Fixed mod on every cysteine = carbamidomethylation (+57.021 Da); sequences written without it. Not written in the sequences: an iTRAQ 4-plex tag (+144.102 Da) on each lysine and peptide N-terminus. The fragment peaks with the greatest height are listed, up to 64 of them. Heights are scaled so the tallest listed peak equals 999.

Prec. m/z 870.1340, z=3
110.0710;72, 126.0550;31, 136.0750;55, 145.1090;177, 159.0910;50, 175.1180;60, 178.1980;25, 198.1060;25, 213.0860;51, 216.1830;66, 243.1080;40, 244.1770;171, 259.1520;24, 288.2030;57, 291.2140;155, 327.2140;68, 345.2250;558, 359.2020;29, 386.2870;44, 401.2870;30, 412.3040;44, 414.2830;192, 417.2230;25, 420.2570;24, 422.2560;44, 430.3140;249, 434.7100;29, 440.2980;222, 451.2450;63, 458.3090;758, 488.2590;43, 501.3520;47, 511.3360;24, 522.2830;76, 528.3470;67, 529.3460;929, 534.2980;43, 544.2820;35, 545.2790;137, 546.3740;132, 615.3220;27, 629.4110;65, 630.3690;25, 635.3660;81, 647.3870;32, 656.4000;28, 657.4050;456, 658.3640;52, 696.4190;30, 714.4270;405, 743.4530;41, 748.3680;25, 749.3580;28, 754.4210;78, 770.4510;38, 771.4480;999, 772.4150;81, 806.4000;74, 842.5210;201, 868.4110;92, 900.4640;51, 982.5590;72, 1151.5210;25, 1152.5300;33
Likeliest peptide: NASAGLNQVNNQGLTPLHLACK - strong
Elemental formula: C105[13C]6H186N34[15N]2O34S
Theoretical neutral mass: 2607.3795 Da
Precursor mass error: +0.3 ppm
Bonds covered: 11 of 21
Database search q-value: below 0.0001
Measured neutral mass: 2607.380 Da
Fragment annotation: {"y1": 291.2140, "y2": 451.2450, "y3": 522.2830, "y4": 635.3660, "y7": 982.5590, "b1": 259.1520, "b3": 417.2230, "b4": 488.2590, "b5": 545.2790, "b6": 658.3640, "b8": 900.4640, "a6": 630.3690, "imm H": 110.0710, "whole tag": 145.1090}

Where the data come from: The sample was taken from Mus musculus. Recorded for this sample: material: sperm; itraq mix: Cmtm4 knockout and wild type. Enzymatic digestion was performed using trypsin. MS instrument: Q Exactive.